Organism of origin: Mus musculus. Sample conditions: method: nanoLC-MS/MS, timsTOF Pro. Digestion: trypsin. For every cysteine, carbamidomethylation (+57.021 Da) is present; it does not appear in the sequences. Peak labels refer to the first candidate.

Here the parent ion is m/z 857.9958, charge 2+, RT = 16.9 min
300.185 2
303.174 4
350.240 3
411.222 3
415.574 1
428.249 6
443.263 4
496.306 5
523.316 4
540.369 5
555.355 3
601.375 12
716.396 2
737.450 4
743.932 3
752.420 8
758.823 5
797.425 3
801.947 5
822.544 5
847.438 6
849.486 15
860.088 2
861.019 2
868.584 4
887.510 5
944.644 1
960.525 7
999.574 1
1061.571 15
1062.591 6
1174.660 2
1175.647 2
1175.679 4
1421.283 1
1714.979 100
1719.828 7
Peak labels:
1714.98,parent
849.49,parent-NH3++
1061.57,y(9)
601.38,y(5)
960.53,y(8)
428.25,b(4)
847.44,y(7)
523.32,b(5)-H2O
303.17,y(2)
737.45,b(7)-H2O
411.22,b(4)-NH3
1174.66,y(10)
300.19,b(3)
716.40,y(6)
999.57,b(9)
Best candidate: IVSQLLTLMDGLKQR
Posterior probability: 0.99
Error: -2.4 ppm | Share of listed intensity explained: 69% | Bond coverage: 9 of 14 | Protein match: Transitional endoplasmic reticulum ATPase (Vcp, Q01853) | Position in protein: 324-338 | Organism: Mus musculus | Observed mass: 1713.977 Da | Order not fixed by the main ion series: I1-S3, G11-K13, Q14-R15